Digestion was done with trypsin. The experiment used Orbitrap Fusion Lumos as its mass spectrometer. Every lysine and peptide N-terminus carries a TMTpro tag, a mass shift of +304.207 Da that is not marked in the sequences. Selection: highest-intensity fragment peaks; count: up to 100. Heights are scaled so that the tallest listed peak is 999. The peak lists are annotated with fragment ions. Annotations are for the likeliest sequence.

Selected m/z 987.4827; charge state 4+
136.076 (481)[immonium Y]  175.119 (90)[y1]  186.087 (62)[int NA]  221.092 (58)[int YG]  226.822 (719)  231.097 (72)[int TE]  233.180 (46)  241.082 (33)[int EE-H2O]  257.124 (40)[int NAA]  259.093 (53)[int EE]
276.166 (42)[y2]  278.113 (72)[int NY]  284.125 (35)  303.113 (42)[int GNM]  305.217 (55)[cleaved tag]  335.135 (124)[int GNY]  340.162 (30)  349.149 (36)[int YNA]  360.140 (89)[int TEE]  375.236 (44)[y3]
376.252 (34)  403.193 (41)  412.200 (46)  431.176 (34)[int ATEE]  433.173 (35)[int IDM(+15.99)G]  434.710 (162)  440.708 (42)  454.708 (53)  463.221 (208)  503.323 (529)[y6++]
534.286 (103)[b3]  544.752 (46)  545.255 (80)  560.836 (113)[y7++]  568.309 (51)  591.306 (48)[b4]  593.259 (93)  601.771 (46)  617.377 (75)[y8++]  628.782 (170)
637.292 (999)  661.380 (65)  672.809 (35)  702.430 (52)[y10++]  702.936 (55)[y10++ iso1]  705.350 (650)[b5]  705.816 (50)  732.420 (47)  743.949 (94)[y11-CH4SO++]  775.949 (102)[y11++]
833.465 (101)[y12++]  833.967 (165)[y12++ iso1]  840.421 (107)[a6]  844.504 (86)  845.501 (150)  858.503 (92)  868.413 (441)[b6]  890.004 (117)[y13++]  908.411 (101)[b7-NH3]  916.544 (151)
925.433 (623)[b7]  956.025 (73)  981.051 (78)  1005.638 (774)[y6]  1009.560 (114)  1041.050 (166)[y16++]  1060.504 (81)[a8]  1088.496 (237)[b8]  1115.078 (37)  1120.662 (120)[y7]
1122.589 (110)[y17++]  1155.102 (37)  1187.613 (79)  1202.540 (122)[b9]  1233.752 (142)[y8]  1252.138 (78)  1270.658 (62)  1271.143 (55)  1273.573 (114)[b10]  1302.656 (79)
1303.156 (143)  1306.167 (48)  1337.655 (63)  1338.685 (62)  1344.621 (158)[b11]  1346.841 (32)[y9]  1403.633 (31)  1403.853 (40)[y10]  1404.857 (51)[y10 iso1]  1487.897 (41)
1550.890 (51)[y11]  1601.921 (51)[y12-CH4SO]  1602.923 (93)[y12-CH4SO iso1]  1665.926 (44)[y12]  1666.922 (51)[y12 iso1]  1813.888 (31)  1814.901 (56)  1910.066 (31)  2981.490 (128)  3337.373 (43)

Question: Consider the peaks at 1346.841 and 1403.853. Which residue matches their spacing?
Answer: The observed gap, 57.012, agrees with the residue mass of glycine (G), 57.021.

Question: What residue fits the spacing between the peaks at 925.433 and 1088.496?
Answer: For a gap of 163.063, the match is tyrosine (Y), with residue mass 163.063.

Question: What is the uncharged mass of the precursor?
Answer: It comes to 3945.902 Da, via (m/z − 1.00728) × 4.

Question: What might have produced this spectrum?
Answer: GGDGNYGYNAATEEYGNMIDM(+15.99)GILDPTKVTR 99%

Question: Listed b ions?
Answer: b3, b4, b5, b6, b7, b8, b9, b10 and b11.